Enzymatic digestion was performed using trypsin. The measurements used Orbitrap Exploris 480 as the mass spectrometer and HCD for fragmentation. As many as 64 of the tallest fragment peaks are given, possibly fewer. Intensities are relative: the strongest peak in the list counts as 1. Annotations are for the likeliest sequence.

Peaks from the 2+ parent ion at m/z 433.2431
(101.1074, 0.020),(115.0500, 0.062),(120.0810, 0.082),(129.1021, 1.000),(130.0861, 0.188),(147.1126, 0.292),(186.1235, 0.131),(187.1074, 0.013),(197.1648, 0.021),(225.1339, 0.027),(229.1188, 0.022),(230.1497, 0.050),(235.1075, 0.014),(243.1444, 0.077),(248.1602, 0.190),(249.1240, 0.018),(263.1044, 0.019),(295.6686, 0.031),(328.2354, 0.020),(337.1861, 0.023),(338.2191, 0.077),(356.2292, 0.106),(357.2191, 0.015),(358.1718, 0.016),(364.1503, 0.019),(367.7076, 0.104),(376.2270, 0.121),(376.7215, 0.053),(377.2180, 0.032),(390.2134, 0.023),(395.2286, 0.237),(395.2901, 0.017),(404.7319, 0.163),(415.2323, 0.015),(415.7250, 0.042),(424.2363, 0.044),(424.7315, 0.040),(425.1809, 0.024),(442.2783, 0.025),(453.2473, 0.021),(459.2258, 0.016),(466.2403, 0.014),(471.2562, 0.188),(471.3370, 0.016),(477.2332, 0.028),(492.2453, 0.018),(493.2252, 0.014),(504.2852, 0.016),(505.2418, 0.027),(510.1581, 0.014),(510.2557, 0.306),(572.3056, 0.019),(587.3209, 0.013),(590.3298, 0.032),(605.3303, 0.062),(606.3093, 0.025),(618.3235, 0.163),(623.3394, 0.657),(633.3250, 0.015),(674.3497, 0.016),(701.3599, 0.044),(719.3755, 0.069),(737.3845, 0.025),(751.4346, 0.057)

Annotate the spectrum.
147.1126 y1, 248.1602 y2, 395.2286 y3, 510.2557 y4, 623.3394 y5, 751.4346 y6, 404.7319 y7²⁺, 115.0500 b2, 243.1444 b3, 356.2292 b4, 471.2562 b5, 618.3235 b6, 719.3755 b7, 129.1021 y1-H2O, 130.0861 y1-NH3, 230.1497 y2-H2O, 377.2180 y3-H2O, 492.2453 y4-H2O, 493.2252 y4-NH3, 605.3303 y5-H2O, 606.3093 y5-NH3, 367.7076 y6-NH3²⁺, 225.1339 b3-H2O, 338.2191 b4-H2O, 453.2473 b5-H2O, 701.3599 b7-H2O, 328.2354 a4, 590.3298 a6, 424.2363 precursor-H2O²⁺, 424.7315 precursor-NH3²⁺, 186.1235 internal GK, 229.1188 internal LD, 235.1075 internal DF-CO, 249.1240 internal FT, 263.1044 internal DF, 364.1503 internal DFT, 477.2332 internal LDFT, 504.2852 internal KLDF, 101.1074 Imm-K, 120.0810 Imm-F

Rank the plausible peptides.
GGKLDFTK
Estimated confidence: 99%

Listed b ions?
b2, b3, b4, b5, b6 and b7.

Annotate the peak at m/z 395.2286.
Ion: y3. m/z: 395.2286. Corresponds to the last 3 residues (FTK), charge 1+.

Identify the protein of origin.
Chaperone protein ClpB (clpB, B2UQD4), residues 850 to 857.